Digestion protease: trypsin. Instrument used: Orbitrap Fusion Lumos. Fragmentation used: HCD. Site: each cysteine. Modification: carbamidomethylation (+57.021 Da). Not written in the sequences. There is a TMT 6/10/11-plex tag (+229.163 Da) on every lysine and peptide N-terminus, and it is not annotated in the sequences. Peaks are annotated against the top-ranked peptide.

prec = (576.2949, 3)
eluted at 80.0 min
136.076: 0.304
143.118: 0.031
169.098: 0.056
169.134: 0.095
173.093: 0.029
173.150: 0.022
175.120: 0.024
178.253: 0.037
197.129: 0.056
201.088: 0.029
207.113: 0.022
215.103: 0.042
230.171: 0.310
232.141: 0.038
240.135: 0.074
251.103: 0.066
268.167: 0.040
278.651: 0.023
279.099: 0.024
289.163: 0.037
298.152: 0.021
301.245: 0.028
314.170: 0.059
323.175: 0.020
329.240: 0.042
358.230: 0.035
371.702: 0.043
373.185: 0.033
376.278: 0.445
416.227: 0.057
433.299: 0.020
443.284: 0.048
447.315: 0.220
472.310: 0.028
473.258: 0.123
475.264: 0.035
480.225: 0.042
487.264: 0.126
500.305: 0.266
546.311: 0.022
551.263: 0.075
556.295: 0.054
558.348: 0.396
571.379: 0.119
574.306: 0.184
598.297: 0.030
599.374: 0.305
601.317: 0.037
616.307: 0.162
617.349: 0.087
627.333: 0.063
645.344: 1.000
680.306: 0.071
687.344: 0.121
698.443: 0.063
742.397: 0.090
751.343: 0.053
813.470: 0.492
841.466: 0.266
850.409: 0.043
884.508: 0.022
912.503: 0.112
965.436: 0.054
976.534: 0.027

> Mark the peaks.
175.120: y(1) +R
232.141: y(2) +G
480.225: y(4) +TM(ox)
551.263: y(5) +A
680.306: y(6) +E
751.343: y(7) +A
329.240: b(1) +V
443.284: b(2) +N
500.305: b(3) +G
599.374: b(4) +V
698.443: b(5) +V
813.470: b(6) +D
976.534: b(7) +Y
416.227: y(4)-CH4SO
487.264: y(5)-CH4SO
616.307: y(6)-CH4SO
687.344: y(7)-CH4SO
850.409: y(8)-CH4SO
965.436: y(9)-CH4SO
301.245: a(1)
472.310: a(3)
571.379: a(4)
314.170: internal VVD
136.076: imm. Y
230.171: tag ion

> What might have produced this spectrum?
VNGVVDYAEATM(ox)GR [confident, 99%]

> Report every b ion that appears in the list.
b1, b2, b3, b4, b5, b6 and b7.